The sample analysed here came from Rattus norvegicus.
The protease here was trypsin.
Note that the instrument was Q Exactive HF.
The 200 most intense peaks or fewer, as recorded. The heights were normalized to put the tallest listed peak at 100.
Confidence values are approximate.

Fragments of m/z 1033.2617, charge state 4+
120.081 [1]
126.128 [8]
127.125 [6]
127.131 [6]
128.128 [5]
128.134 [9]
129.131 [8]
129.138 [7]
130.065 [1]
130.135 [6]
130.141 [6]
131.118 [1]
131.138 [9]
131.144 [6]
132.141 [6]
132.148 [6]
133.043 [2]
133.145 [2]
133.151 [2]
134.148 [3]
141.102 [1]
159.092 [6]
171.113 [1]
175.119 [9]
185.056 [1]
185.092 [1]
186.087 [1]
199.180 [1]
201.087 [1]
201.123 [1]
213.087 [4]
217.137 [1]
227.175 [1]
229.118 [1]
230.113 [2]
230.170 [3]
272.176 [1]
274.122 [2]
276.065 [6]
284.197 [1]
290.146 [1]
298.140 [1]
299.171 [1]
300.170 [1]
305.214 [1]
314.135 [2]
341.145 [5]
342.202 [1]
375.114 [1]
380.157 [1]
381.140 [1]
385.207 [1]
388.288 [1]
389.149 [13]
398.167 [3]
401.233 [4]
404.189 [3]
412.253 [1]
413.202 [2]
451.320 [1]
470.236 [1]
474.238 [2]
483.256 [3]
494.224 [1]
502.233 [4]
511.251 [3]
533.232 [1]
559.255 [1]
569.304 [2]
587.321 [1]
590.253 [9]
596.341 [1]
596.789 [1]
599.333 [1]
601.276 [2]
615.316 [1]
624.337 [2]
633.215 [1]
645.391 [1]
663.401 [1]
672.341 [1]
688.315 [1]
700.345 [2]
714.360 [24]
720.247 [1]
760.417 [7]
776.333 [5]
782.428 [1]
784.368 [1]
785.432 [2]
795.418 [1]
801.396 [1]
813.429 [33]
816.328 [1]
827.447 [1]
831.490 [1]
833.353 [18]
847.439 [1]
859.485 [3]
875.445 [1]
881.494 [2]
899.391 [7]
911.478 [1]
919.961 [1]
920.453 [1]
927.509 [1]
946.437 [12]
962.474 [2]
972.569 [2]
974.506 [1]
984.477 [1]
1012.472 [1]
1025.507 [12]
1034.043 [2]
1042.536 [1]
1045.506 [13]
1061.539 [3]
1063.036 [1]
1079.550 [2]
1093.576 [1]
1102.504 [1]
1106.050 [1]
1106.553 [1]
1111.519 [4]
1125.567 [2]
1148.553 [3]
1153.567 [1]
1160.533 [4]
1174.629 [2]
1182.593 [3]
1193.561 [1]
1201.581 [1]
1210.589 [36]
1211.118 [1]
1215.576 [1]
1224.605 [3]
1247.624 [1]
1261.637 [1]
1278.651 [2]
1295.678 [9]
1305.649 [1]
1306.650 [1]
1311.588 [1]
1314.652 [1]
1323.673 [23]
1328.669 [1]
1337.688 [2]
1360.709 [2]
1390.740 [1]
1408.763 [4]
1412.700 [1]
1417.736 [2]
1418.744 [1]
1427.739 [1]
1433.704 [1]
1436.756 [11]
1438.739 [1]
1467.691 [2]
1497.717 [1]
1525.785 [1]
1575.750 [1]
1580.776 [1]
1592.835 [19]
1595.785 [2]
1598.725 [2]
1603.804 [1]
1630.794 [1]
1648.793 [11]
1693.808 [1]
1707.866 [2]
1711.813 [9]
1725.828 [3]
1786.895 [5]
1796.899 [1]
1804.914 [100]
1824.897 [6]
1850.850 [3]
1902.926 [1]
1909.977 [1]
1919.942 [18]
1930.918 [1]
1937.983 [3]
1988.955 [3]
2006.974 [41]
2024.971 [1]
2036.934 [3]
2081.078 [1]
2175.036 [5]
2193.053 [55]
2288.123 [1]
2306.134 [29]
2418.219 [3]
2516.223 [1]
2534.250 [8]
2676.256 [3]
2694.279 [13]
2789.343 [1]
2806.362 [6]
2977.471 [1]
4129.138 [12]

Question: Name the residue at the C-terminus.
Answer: It is arginine (R).

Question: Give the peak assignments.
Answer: 175.119 [y1+]; 290.146 [y2+]; 404.189 [y3+]; 533.232 [y4+]; 590.253 [y5+]; 776.333 [y6+]; 833.353 [y7+]; 946.437 [y8+]; 1045.506 [y9+]; 1160.533 [y10+]; 1592.835 [y11+]; 1707.866 [y12+]; 1804.914 [y13+]; 1919.942 [y14+]; 2006.974 [y15+]; 2193.053 [y16+]; 2306.134 [y17+]; 2534.250 [y19+]; 2694.279 [y20+]; 2977.471 [y23+]; 401.233 [b3+]; 201.123 [b3++]; 599.333 [b5+]; 300.170 [b5++]; 714.360 [b6+]; 813.429 [b7+]; 1025.507 [b9+]; 1153.567 [b10+]; 1210.589 [b11+]; 1323.673 [b12+]; 1436.756 [b13+]; 1711.813 [b15+]; 1824.897 [b16+]; 1937.983 [b17+]; 1106.050 [b19++]; 380.157 [y6-NH3++]; 816.328 [y7-NH3+]; 1786.895 [y13-H2O+]; 1902.926 [y14-NH3+]; 1988.955 [y15-H2O+]; 2175.036 [y16-H2O+]; 2288.123 [y17-H2O+]; 2516.223 [y19-H2O+]; 2676.256 [y20-H2O+]; 2789.343 [y21-H2O+]; 795.418 [b7-H2O+]; 1193.561 [b11-NH3+]; 596.789 [b11-H2O++]; 1693.808 [b15-H2O+]; 217.137 [a2+]; 785.432 [a7+]; 1125.567 [a10+]; 1182.593 [a11+]; 1295.678 [a12+]; 1408.763 [a13+]; 1796.899 [a16+]; 1909.977 [a17+]; 171.113 [int. GL]; 185.092 [int. PD-CO]; 186.087 [int. QG]; 199.180 [int. LL-CO]; 213.087 [int. PD]; 227.175 [int. LL]; 229.118 [int. DL]; 274.122 [int. LC(cam)]; 276.065 [int. C(cam)D]; 284.197 [int. GLL]; 299.171 [int. QGL]; 314.135 [int. PTD]; 341.145 [int. PDQ]; 342.202 [int. DLL]; 385.207 [int. DVLG]; 389.149 [int. LC(cam)D]; 398.167 [int. PDQG]; 412.253 [int. QGLL]; 413.202 [int. PTDV]; 470.236 [int. RPTD]; 502.233 [int. LLC(cam)D]; 511.251 [int. PDQGL]; 624.337 [int. PDQGLL]; 645.391 [int. PDK(tmtpro)]; 760.417 [int. DPDK(tmtpro)]; 859.485 [int. PDK(tmtpro)DV]; 972.569 [int. PDK(tmtpro)DVL]; 133.043 [immonium C(cam)]; 159.092 [immonium W]; 305.214 [intact tag]; 126.128 [tag reporter]; 127.125 [tag reporter]; 127.131 [tag reporter]; 128.128 [tag reporter]; 128.134 [tag reporter]; 129.131 [tag reporter]; 129.138 [tag reporter]; 130.135 [tag reporter]; 130.141 [tag reporter]; 131.138 [tag reporter]; 131.144 [tag reporter]; 132.141 [tag reporter]; 132.148 [tag reporter]; 133.145 [tag reporter]; 133.151 [tag reporter]; 134.148 [tag reporter]; 1106.553 [b19++ isotope]

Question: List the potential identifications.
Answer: IMRPTDVPDQGLLC(cam)DLLWSDPDK(tmtpro)DVLGWGENDR
Est. probability: 99%